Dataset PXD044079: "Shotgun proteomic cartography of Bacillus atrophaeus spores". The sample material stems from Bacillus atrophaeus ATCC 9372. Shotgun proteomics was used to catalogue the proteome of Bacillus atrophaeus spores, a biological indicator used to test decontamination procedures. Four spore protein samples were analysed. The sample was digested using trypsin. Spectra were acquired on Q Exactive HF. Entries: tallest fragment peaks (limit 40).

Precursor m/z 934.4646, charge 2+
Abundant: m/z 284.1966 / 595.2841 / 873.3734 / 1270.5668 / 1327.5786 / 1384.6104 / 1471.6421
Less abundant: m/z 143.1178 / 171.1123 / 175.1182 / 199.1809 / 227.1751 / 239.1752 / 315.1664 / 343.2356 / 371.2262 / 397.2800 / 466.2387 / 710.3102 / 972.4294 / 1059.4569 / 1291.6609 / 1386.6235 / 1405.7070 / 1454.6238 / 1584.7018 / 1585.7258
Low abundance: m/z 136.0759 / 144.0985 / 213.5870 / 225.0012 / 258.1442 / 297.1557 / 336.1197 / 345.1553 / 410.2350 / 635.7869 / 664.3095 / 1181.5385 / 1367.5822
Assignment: GIILSGGPNSVYDEGSFR (99%)
Modifications: none | Chemical formula: C82H126N22O28 | Monoisotopic mass: 1866.9112 Da | Explained intensity: 79% | Backbone bonds with an ion: 12 of 17 | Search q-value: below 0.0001 | From protein: GMP synthase [glutamine-hydrolyzing] (guaA, A0ABN3Z535) | Taxon: Bacillus atrophaeus | Stretches of unproven order: G1-I2, P8-S10, G15-F17
Peak labels: 136.0759 (Y immonium), 143.1178 (a2), 171.1123 (b2), 175.1182 (y1), 199.1809 (int. II-CO), 227.1751 (int. II), 258.1442 (int. LSG), 284.1966 (b3), 315.1664 (int. LSGG), 371.2262 (int. ILSG), 397.2800 (b4), 466.2387 (y4), 595.2841 (y5), 635.7869 (y11++), 710.3102 (y6), 873.3734 (y7), 972.4294 (y8), 1270.5668 (y11), 1327.5786 (y12), 1367.5822 (y13-NH3), 1384.6104 (y13), 1454.6238 (y14-NH3), 1471.6421 (y14)